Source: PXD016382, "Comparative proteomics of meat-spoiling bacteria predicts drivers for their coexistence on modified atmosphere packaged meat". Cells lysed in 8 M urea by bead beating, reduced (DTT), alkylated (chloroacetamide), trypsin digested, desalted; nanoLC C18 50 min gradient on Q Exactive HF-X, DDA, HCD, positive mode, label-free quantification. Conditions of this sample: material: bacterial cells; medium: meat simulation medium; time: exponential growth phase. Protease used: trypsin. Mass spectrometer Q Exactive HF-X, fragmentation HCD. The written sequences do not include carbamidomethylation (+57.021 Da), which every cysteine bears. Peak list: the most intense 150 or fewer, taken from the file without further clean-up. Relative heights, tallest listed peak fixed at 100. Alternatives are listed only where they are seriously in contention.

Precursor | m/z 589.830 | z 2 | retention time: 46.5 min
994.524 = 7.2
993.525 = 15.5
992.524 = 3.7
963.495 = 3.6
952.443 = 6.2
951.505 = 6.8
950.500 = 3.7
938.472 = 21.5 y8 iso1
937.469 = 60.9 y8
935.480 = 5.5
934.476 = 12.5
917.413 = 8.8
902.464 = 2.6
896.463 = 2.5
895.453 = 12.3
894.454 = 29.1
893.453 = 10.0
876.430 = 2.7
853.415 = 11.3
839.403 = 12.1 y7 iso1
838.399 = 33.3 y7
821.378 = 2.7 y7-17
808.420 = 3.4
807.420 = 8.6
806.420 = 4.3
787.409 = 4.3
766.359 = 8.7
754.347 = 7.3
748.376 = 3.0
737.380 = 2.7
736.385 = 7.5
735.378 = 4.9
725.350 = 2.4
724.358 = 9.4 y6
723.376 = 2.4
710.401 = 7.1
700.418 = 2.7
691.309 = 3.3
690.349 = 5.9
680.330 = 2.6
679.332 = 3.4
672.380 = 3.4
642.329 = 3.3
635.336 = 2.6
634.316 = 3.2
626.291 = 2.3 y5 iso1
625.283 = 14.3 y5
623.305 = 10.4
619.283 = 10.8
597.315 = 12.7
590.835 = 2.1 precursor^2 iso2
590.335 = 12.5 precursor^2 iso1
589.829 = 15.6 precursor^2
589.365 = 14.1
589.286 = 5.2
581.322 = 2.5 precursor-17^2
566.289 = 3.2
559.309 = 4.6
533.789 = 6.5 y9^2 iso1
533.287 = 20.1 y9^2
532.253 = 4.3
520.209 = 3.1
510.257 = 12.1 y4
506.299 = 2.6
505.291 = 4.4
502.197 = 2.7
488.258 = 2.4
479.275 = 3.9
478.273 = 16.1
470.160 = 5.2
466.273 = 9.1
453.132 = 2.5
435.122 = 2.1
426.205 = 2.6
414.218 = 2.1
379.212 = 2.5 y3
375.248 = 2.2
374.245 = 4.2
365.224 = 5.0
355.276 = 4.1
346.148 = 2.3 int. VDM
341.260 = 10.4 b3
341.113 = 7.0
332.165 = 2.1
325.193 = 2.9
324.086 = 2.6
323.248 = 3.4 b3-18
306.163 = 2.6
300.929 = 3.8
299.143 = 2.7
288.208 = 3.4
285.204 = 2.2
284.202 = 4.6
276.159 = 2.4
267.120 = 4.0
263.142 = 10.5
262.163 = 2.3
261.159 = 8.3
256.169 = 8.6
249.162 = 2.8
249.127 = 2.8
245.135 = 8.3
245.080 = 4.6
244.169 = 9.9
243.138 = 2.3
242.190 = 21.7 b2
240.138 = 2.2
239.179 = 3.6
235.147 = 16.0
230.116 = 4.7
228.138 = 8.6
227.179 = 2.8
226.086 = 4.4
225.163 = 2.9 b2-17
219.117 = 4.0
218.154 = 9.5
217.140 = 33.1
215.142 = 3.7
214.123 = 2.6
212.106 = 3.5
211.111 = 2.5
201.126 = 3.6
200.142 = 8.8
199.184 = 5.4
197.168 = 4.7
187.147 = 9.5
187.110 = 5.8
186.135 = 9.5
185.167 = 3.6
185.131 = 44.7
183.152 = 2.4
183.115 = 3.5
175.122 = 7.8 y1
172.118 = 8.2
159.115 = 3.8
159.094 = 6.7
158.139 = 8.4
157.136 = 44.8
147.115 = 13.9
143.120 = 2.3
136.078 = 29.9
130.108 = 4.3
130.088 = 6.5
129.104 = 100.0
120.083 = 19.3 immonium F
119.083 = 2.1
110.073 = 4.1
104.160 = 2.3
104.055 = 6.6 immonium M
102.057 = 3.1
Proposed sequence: LKVNVDMFGR [0.99]
Monoisotopic mass: 1177.6278 Da; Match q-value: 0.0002; From protein: Transcription termination/antitermination protein NusG (nusG, A0AAW8RAJ9); Position in protein: 159-168; Species: Carnobacterium divergens; Measured neutral mass: 1177.645 Da; Order not shown by the fragments: F8-G9
Apparently also in the isolation window: ALVSATEMLNK, charge 2, m/z 588.82; its peaks: 147.115: y1 | 185.131: b2 | 261.159: y2 | 284.202: b3 | 374.245: y3 | 505.291: y4 | 735.378: y6 | 806.420: y7 | 893.453: y8 | 992.524: y9